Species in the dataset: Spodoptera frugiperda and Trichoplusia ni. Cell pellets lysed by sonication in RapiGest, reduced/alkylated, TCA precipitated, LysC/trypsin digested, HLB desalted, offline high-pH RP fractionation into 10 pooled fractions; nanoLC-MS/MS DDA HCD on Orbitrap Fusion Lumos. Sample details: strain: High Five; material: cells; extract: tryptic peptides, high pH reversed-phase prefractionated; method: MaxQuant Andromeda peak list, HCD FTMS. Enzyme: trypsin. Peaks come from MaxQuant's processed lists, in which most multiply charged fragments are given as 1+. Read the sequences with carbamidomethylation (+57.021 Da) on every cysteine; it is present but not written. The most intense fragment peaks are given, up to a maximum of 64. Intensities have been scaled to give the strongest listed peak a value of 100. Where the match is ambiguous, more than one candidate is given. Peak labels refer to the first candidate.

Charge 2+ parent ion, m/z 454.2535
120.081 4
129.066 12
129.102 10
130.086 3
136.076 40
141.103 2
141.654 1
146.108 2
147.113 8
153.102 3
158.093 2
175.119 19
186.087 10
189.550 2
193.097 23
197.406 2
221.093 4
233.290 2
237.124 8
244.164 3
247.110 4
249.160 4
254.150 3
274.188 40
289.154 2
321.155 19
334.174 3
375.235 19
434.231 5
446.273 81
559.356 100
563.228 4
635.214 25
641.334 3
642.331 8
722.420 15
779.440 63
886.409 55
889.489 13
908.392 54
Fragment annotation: 129.066 [b2], 136.076 [imm Y], 158.093 [a3], 175.119 [y1], 186.087 [b3], 193.097 [internal GY-CO], 221.093 [internal GY], 274.188 [y2], 334.174 [internal GYL], 375.235 [y3], 446.273 [y4], 559.356 [y5], 722.420 [y6], 779.440 [y7]
Possible identities: {"GAGYLATVR": "high, 99%"}
Modified residues: none
Elemental formula: C40H66N12O12
Bond coverage: 7 of 8
Neutral mass: 906.492 Da
Order not shown by the fragments: G1-A2